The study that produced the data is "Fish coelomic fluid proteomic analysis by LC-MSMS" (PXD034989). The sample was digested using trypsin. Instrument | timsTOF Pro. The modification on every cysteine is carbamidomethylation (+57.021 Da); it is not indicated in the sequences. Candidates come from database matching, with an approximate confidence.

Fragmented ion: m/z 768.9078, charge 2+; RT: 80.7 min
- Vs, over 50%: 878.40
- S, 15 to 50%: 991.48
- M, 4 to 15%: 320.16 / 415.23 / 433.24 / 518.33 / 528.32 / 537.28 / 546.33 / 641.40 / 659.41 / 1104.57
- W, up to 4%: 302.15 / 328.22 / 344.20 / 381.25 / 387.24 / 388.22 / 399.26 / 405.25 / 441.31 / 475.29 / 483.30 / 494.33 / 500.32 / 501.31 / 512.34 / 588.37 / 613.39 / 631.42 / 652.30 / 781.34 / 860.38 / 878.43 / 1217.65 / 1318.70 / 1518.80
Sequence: AFTLLLPEDNTFR
Certainty: secure
Formula: C71H109N17O21
Calculated mass: 1535.7984 Da
Mass error: +1.7 ppm
Share of listed intensity explained: 89%
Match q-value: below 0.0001
Neutral mass: 1535.801 Da
Marked peaks:
b3-H2O: 302.15
b3: 320.16
int. TLL: 328.22
a4: 405.25
b4-H2O: 415.23
b4: 433.24
int. TLLL: 441.31
int. FTLL: 475.29
a5: 518.33
b5-H2O: 528.32
y4: 537.28
b5: 546.33
a6: 631.42
b6-H2O: 641.40
y5: 652.30
b6: 659.41
y6: 781.34
y7: 878.40
y8: 991.48
y9: 1104.57
y10: 1217.65
y11: 1318.70